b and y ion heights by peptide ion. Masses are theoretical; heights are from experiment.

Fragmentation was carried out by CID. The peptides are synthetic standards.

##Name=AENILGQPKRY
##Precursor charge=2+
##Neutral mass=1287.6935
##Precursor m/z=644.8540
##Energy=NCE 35
 m/z (Th)  Relative annotation
=============================
  201.087        40       b2+
  315.130       210       b3+
  338.182       110       y2+
  428.214       210       b4+
  431.251        60      y7++
  466.277        20       y3+
  476.267        30      b9++
  487.793        60      y8++
  541.298       120       b5+
  544.814       570      y9++
  554.317       220     b10++
  563.330      1000       y4+
  598.320        30       b6+
  609.336        60     y10++
  691.389       140       y5+
  726.378        90       b7+
  748.410       960       y6+
  861.494       630       y7+
  951.526        10       b9+
  974.578        60       y8+
 1088.621        50       y9+
 1107.627        10      b10+
$$$$

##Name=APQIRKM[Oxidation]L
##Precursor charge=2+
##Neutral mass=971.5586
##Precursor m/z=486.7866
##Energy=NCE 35
 m/z (Th)  Relative annotation
=============================
  169.097        40       b2+
  279.137        90       y2+
  297.156        30       b3+
  338.712        10      y5++
  347.722        30      b6++
  402.742       130      y6++
  407.232        50       y3+
  410.240        40       b4+
  421.239       230      b7++
  451.268      1000      y7++
  563.333       120       y4+
  566.341        70       b5+
  676.417       180       y5+
  694.436       230       b6+
  804.476       170       y6+
$$$$

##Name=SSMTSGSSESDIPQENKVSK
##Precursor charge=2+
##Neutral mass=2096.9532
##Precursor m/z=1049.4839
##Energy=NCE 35
 m/z (Th)  Relative annotation
=============================
  575.351        60       y5+
  704.394        30       y6+
  730.865        20     y13++
  802.892        30     y15++
  832.452        30       y7+
  846.408        60     y16++
  854.320        20       b9+
  896.932       100     y17++
  929.505      1000       y8+
  932.915        10     b18++
  941.352        20      b10+
  962.452        30     y18++
  976.431        10     b19++
 1005.968        10     y19++
 1042.589       120       y9+
 1056.379        30      b11+
 1157.616        50      y10+
 1169.463       140      b12+
 1244.648       110      y11+
 1373.691        30      y12+
 1460.723        70      y13+
 1523.617        10      b15+
 1547.755        30      y14+
 1604.776        40      y15+
 1691.808        30      y16+
 1864.823        40      b18+
$$$$

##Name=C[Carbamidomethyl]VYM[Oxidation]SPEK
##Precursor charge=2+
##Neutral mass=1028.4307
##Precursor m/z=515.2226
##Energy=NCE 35
 m/z (Th)  Relative annotation
=============================
  260.106       190       b2+
  373.208        40       y3+
  385.673        40      y6++
  423.170        40       b3+
  460.240       110       y4+
  570.205        30       b4+
  607.276       110       y5+
  657.237        20       b5+
  770.339      1000       y6+
  869.407        20       y7+
  883.332        20       b7+
$$$$

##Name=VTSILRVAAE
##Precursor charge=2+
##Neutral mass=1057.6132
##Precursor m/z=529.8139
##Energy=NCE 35
 m/z (Th)  Relative annotation
=============================
  201.123       130       b2+
  219.098       430       y2+
  288.155        10       b3+
  290.135        60       y3+
  385.250        20      b7++
  386.240        10      y7++
  389.203       110       y4+
  401.239        50       b4+
  420.769       330      b8++
  429.756        60      y8++
  456.287       250      b9++
  480.280        50      y9++
  514.324        70       b5+
  545.304       230       y5+
  658.388       380       y6+
  670.425       190       b6+
  769.493       160       b7+
  771.472        80       y7+
  840.530      1000       b8+
  858.504       570       y8+
  911.567       450       b9+
  959.552        50       y9+
$$$$